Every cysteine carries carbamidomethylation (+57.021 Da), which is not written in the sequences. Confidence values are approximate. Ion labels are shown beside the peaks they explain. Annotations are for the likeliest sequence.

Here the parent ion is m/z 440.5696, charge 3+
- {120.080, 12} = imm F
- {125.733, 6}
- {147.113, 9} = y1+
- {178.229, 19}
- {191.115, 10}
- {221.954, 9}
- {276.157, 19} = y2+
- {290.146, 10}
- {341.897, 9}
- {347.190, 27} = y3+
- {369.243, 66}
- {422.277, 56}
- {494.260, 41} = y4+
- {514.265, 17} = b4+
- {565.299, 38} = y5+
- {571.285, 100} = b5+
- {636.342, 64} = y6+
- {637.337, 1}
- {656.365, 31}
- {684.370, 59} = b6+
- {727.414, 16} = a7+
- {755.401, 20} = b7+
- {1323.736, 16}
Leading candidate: DRLEGLAAFAEK
Match confidence: 99%
Modifications: none
Formula: C58H94N16O19
Theoretical neutral mass: 1318.6881 Da
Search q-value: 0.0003
Source protein: SD19268p (Dmel\CG8778, A1Z934)
Organism: Drosophila melanogaster
Measured neutral mass: 1318.687 Da

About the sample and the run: The biological source of the sample is Drosophila melanogaster. Experimental condition: strain: S2 cells; material: nuclear extract; extract: immunoprecipitation eluate. The protease here was trypsin. Acquisition instrument: Orbitrap Fusion Lumos.